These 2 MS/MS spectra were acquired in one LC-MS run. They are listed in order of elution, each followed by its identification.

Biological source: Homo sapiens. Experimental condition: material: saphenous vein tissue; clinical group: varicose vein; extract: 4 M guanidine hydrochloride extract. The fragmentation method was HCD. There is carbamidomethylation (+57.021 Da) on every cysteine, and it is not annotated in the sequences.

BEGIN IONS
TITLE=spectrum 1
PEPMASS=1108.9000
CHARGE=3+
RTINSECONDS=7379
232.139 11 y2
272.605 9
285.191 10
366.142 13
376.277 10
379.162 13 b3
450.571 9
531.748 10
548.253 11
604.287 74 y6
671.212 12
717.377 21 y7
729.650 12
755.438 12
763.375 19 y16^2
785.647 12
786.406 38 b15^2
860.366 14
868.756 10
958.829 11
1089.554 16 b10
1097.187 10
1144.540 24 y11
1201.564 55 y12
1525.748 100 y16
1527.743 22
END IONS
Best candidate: NYTPKPTVSTPTVNAVQPGAVGPSNELPGMSGR selected as M+1
Estimated confidence: 90%
Molecular formula: C143H231N41O48S
Source protein: Synaptopodin-2 (SYNPO2, Q9UMS6)
Precursor neutral mass: 3323.678 Da (M+1 peak)

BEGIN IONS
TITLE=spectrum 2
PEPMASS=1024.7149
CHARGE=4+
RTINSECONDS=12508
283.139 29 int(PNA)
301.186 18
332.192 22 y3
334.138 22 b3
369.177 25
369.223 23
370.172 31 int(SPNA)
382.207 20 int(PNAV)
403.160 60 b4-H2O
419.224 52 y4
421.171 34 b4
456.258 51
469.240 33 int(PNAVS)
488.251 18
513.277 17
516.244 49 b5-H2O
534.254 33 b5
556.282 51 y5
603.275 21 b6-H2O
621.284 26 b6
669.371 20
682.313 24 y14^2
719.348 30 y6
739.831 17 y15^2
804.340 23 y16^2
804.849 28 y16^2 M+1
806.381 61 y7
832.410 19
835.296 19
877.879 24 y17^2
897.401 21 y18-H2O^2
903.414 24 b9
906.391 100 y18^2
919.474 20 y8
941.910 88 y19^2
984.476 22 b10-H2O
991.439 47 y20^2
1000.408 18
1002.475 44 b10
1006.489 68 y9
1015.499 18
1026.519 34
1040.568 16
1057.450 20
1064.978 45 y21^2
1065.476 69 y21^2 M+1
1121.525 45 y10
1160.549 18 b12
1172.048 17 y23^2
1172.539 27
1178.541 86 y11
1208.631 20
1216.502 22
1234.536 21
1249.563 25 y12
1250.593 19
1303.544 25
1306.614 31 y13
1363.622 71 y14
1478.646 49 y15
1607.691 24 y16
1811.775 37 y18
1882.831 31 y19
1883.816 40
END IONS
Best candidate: ADFSISPNAVSAEEDGYTLFVAGFEDGGAGDSLSYHSGQK
Estimated confidence: 99%
Molecular formula: C179H259N45O66
Source protein: Microfibril-associated glycoprotein 4 (MFAP4, P55083)
Precursor neutral mass: 4094.830 Da